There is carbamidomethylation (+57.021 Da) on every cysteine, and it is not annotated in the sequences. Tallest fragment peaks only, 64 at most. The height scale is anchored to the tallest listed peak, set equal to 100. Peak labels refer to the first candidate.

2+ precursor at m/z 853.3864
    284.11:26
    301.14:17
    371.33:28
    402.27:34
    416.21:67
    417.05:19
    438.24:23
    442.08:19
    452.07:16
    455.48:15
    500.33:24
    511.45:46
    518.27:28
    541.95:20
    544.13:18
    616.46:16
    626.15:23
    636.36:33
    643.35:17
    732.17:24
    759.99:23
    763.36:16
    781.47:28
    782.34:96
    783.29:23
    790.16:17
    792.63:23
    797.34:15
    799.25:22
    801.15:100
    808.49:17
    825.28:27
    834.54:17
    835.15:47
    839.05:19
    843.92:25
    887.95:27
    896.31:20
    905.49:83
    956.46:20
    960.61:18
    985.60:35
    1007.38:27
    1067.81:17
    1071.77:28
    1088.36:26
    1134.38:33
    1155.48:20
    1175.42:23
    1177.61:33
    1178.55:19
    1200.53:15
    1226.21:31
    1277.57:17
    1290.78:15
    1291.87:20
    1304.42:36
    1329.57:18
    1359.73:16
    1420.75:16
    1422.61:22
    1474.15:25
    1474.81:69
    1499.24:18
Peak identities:
- y4, 402.27
- y7, 790.16
- y8, 905.49
- b7, 801.15
- b10, 1175.42
- b11, 1304.42
- b13, 1474.81
- b4-NH3, 442.08
Peptide candidates:
1. [-17.0265]-QFEADNIDQMEAVGR, highly likely, 90%
Chemical formula: C71H108N20O27S | Theoretical neutral mass: 1704.7413 Da | Intensity explained: 21% | Bonds covered: 5 of 14 | Neutral mass: 1704.758 Da | Order taken from the database: Q1-I7, Q9-M10, A12-V13, G14-R15

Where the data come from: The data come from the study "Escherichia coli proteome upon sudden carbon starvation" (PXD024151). Organism of origin: Escherichia coli. Experimental condition: material: cells. Protease: trypsin. Measured on LTQ Orbitrap Elite (CID). Fragment tolerance: 0.5 m/z.